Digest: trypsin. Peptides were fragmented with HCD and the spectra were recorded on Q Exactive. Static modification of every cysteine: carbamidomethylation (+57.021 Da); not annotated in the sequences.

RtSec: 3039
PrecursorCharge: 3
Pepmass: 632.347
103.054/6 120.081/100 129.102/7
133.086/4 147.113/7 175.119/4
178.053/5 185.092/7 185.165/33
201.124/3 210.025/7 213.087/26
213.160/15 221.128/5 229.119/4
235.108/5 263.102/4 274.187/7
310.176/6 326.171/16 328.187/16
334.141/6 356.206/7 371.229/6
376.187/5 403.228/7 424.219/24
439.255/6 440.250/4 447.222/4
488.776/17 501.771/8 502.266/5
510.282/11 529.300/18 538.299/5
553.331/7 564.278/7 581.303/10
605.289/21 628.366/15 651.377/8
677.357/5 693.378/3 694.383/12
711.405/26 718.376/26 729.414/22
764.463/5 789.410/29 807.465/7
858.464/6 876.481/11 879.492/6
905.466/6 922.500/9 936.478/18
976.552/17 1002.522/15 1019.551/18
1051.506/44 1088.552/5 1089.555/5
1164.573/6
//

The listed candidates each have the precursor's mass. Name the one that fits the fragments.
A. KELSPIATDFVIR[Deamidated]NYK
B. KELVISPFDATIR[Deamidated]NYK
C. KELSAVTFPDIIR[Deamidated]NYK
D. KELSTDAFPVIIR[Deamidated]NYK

The peptide is KELSAVTFPDIIR[Deamidated]NYK (C).

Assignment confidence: 0.90
Identified fragments: 120.081 immonium F, 129.102 y(1)-18, 147.113 y(1), 185.092 int. PD-28, 201.124 int. LS, 213.087 int. PD, 229.119 int. DI, 310.176 y(2), 326.171 int. PDI, 356.206 b(7)-18^2+, 371.229 b(3), 424.219 y(3), 439.255 int. PDII, 440.250 b(4)-18, 501.771 y(8)-17^2+, 510.282 y(8)^2+, 529.300 b(5), 564.278 y(4)-17, 581.303 y(4), 628.366 b(6), 677.357 y(5)-17, 694.383 y(5), 711.405 b(7)-18, 729.414 b(7), 807.465 y(6), 858.464 b(8)-18, 876.481 b(8), 905.466 y(7)-17, 922.500 y(7), 1002.522 y(8)-17, 1019.551 y(8), 1088.552 b(10), 1089.555 b(10) 13C